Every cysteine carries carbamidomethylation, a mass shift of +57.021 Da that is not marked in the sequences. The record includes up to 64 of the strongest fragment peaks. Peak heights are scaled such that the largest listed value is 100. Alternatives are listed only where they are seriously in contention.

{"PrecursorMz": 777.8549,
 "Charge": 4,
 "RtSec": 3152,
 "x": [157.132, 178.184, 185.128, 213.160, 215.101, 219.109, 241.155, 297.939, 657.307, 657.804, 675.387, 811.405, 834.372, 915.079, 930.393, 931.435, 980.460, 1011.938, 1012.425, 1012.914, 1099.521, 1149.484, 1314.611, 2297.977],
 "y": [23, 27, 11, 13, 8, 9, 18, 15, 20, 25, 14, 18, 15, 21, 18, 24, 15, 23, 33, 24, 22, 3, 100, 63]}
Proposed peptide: ALAEDPTIFQYDELYDDM[Oxidation]DSKREEAK
ID confidence: weak
What each peak is: 157.132: a2; 185.128: b2; 811.405: b8; 930.393: y15²⁺; 1011.938: y16²⁺; 1149.484: y18²⁺; 2297.977: y18

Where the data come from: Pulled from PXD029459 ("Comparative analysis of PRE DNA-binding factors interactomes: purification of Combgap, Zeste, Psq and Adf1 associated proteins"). The sample was obtained from Drosophila melanogaster. Sample conditions: strain: S2 cells; material: nuclear extract; extract: immunoprecipitation eluate. The enzyme used for digestion was trypsin. Source instrument: Orbitrap Fusion Lumos.